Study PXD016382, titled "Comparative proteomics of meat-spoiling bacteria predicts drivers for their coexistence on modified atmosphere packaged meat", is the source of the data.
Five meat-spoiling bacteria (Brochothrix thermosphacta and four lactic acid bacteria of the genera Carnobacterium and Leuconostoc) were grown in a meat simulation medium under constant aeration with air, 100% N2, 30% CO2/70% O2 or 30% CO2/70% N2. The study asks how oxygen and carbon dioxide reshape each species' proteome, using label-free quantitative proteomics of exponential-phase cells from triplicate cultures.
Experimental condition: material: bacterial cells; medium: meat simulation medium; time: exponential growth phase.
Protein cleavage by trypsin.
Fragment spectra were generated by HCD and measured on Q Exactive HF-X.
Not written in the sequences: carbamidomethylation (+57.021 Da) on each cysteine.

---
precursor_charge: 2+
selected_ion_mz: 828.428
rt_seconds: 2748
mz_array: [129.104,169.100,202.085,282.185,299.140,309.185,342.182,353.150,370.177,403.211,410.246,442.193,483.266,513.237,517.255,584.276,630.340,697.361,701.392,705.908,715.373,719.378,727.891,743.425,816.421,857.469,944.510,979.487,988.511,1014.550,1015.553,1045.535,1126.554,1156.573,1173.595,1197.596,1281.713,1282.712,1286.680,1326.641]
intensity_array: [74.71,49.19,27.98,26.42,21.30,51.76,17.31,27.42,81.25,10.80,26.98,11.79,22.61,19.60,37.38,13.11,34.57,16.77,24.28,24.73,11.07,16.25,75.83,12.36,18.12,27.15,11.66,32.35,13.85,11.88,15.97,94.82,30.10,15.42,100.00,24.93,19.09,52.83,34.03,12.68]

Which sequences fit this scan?
SNPAIQGMNIINNNR - 99%

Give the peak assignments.
169.100  int. PA
202.085  b2
282.185  int. PAI
299.140  b3
342.182  a4
353.150  b4-NH3
370.177  b4
403.211  y3
410.246  int. PAIQ
483.266  b5
517.255  y4
630.340  y5
719.378  y13-NH3²⁺
727.891  y13²⁺
743.425  y6
857.469  y7
988.511  y8
1045.535  y9
1156.573  y10-NH3
1173.595  y10
1286.680  y11
Looks chimeric with: TGTAEAFYDGPLEASK (2+, m/z 828.90): y7 701.392, y8 816.421, y9 979.487, y10 1126.554, y11 1197.596, y12 1326.641